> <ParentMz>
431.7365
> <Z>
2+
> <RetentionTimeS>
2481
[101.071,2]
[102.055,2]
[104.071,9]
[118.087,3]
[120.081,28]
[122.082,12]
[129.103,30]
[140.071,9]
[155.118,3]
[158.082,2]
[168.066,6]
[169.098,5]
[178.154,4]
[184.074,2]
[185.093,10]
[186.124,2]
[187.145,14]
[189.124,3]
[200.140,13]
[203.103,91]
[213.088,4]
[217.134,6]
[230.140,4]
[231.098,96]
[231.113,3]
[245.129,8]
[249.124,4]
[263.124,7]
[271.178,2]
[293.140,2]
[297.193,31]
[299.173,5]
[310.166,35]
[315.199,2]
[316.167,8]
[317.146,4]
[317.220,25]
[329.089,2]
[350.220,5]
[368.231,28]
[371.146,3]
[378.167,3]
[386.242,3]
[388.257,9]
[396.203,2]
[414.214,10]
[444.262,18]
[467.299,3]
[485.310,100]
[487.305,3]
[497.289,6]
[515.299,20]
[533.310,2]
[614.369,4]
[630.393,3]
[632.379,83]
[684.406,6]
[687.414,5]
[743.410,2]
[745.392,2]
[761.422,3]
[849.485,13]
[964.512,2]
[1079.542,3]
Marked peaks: 102.06 = imm(E) | 118.09 = y1 | 120.08 = imm(F) | 169.10 = int PA | 189.12 = y2 | 200.14 = int AK | 203.10 = a2 | 213.09 = b2-H2O | 217.13 = int FP-CO | 231.10 = b2 | 245.13 = int FP | 271.18 = int AKA | 297.19 = int PAK | 316.17 = int FPA | 317.22 = y3 | 368.23 = int PAKA | 378.17 = b3 | 388.26 = y4 | 444.26 = int FPAK | 485.31 = y5 | 632.38 = y6 | 743.41 = y7-H2O | 745.39 = b7 | 761.42 = y7
Ranking:
  TEFPAKAV	high
Modified residues: none
Error: -1.4 ppm
Intensity explained: 68%
Backbone bonds with an ion: 7 of 7

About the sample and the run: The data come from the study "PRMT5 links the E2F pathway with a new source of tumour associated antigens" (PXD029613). Derived from Homo sapiens. Experimental condition: strain: HCT116; material: colon cancer cells. The peptides under study were measured in the absence of a protease digestion step. Source instrument: Orbitrap Fusion Lumos.